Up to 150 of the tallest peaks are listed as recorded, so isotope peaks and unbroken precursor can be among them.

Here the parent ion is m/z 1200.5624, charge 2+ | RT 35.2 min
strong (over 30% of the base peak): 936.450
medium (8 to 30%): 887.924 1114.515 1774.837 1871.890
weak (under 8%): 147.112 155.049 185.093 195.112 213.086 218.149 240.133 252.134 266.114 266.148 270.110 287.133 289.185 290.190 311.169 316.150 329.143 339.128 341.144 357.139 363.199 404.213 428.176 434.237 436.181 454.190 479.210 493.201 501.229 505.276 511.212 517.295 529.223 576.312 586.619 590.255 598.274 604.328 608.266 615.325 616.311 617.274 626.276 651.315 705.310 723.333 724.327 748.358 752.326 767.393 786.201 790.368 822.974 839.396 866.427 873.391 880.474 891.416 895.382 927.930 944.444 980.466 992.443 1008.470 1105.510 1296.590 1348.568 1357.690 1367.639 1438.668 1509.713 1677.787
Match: TAPDGSPPPAAAAGDEDIYSIDAAK - 99%
PTMs: none | Formula: C103H158N26O40 | Calculated monoisotopic mass: 2399.1129 Da | Mass error: -1.1 ppm | Share of listed intensity explained: 93%
Fragment annotation:
- 147.112: y1+
- 218.149: y2+
- 289.185: y3+
- 404.213: y4+
- 517.295: y5+
- 604.328: y6+
- 767.393: y7+
- 880.474: y8+
- 1296.590: y12+
- 1367.639: y13+
- 1438.668: y14+
- 1509.713: y15+
- 1677.787: y17+
- 839.396: y17++
- 1774.837: y18+
- 887.924: y18++
- 1871.890: y19+
- 936.450: y19++
- 1008.470: y21++
- 1114.515: y23++
- 529.223: b6+
- 626.276: b7+
- 723.333: b8+
- 891.416: b10+
- 927.930: y19-NH3++
- 1105.510: y23-H2O++
- 252.134: b3-H2O+
- 511.212: b6-H2O+
- 608.266: b7-H2O+
- 705.310: b8-H2O+
- 944.444: b11-H2O+
- 501.229: a6+
- 185.093: int. SP
- 195.112: int. PP
- 213.086: int. PD
- 240.133: int. PAA
- 266.148: int. PPA
- 270.110: int. PDG
- 311.169: int. PAAA
- 316.150: int. SID
- 341.144: int. APDG
- 357.139: int. PDGS
- 363.199: int. PPPA
- 434.237: int. PPPAA
- 454.190: int. PDGSP
- 479.210: int. DIYS
- 505.276: int. PPPAAA
- 290.190: y3+ isotope

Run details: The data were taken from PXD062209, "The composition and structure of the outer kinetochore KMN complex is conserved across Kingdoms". The sample comes from Arabidopsis thaliana. Recorded for this sample: material: cell suspension culture; extract: GSrhino affinity purification, on-bead digest. Enzyme used for proteolysis: trypsin. Instrument used: Q Exactive.